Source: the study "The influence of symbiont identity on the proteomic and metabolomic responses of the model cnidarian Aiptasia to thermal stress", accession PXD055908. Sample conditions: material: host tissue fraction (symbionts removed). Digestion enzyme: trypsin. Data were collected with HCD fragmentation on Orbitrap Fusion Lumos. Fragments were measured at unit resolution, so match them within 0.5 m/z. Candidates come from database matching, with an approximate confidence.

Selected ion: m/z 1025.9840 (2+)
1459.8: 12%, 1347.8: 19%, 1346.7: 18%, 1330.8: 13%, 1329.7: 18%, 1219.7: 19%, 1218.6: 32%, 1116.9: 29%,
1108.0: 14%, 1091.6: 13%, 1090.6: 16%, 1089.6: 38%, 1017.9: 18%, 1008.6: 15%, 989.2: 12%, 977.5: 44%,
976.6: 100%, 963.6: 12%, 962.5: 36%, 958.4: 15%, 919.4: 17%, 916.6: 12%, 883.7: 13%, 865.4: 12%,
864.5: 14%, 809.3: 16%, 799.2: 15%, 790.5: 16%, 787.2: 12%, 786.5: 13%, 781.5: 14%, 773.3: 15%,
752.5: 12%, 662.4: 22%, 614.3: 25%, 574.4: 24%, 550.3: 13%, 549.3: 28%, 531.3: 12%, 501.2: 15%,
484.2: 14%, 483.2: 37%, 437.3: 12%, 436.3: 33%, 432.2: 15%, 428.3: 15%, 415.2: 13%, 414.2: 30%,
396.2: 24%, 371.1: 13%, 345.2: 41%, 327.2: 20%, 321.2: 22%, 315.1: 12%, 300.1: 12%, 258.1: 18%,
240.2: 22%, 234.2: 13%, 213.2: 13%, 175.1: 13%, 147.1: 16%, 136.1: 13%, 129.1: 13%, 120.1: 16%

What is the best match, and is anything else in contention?
[Acetyl]-TNSSC[Carbamidomethyl]IQEIGEQLLDSSK [secure]

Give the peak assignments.
129.1 is y1-H2O, 147.1 is y1, 234.2 is y2, 240.2 is b2-H2O, 258.1 is b2, 321.2 is y3, 327.2 is b3-H2O, 345.2 is b3, 414.2 is b4-H2O, 432.2 is b4, 436.3 is y4, 437.3 is y4 13C, 531.3 is y5-H2O, 549.3 is y5, 550.3 is y5 13C, 662.4 is y6, 790.5 is y7, 919.4 is y8, 962.5 is b8, 963.6 is b8 13C, 976.6 is y9, 977.5 is y9 13C, 1089.6 is y10, 1090.6 is y10 13C, 1218.6 is y11, 1219.7 is y11 13C, 1329.7 is y12-NH3, 1330.8 is y12-NH3 13C, 1346.7 is y12, 1459.8 is y13

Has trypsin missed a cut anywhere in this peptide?
No missed sites.

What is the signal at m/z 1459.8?
The signal at m/z 1459.8 is annotated y13: the last 13 residues (IQEIGEQLLDSSK), charge 1+.

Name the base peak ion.
The peak at m/z 976.6 comes from y9, that is, the last 9 residues (GEQLLDSSK), charge 1+.

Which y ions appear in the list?
y1, y2, y3, y4, y5, y6, y7, y8, y9, y10, y11, y12 and y13.